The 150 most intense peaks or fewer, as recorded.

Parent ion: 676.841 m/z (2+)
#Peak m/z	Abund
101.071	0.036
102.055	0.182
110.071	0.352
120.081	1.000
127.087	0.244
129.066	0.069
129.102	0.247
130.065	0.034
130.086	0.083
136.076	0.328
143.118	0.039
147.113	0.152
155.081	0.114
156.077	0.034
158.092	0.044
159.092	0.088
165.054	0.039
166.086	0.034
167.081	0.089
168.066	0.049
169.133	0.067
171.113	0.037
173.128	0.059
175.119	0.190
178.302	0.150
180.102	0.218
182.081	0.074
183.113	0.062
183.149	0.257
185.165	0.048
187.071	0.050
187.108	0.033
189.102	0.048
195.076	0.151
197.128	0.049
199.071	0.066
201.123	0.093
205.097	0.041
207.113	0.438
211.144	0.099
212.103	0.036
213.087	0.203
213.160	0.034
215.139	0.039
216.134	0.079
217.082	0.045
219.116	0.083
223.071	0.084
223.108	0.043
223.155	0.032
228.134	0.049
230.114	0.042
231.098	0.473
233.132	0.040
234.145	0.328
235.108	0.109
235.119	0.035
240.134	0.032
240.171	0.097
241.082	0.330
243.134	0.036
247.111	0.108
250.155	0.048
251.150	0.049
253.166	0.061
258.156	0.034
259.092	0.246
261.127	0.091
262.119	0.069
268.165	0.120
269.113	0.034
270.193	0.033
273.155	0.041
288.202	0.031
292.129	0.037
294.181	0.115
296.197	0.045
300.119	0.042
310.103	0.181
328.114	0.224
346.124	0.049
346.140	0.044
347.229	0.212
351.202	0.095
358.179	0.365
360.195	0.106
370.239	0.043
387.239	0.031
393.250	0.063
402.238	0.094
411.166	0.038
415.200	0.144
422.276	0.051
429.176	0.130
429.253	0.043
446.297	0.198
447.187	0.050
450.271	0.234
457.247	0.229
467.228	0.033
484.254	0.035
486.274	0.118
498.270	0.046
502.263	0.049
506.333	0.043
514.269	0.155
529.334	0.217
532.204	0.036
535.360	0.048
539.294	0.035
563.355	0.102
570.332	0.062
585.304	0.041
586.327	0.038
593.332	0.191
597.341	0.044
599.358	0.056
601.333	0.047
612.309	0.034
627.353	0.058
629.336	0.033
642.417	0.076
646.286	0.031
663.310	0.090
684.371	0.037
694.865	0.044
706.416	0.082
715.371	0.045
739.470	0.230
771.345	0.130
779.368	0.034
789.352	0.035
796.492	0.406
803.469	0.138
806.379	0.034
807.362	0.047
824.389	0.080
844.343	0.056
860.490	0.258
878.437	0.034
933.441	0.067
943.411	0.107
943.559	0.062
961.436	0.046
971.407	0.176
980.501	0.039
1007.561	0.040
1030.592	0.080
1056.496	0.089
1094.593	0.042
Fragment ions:
y1 147.113
y2 234.145
y3 347.229
y4 446.297
y5 593.332
y6 706.416
y7 803.469
y7^2 402.238
y8 860.490
y9 1007.561
y10 1094.593
b2 259.092
b3 346.124
y1-H2O 129.102
y1-NH3 130.086
y2-H2O 216.134
y5-CH4SO 529.334
y6-CH4SO 642.417
y7-CH4SO 739.470
y7-CH4SO^2 370.239
y8-CH4SO 796.492
y9-CH4SO 943.559
y10-CH4SO 1030.592
b2-H2O 241.082
b3-H2O 328.114
b5-H2O 532.204
a1 102.055
a2 231.098
int(GPI) 268.165
int(SFG) 292.129
int(PIM[+15.9949]) 358.179
int(IM[+15.9949]V) 360.195
int(GPIM[+15.9949]) 415.200
int(PIM[+15.9949]V) 457.247
int(PIM[+15.9949]VI) 570.332
imm. F 120.081
Best candidate: EESFGPIM[+15.9949]VISK [very high]
Modified residues: oxidation on M8
Chemical formula: C60H97N13O20S
Calculated monoisotopic mass: 1351.6694 Da
Explained intensity: 44%
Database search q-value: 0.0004
From protein: formyltetrahydrofolate dehydrogenase (O3P69_018098, A0AAW0THQ8)
Protein positions: 854-865
Organism: Scylla paramamosain
Neutral mass: 1351.667 Da
Residues the ladder does not order: none

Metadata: Species sampled: Scylla paramamosain. Protease used: trypsin. MS instrument: Orbitrap Fusion Lumos | fragmentation: HCD.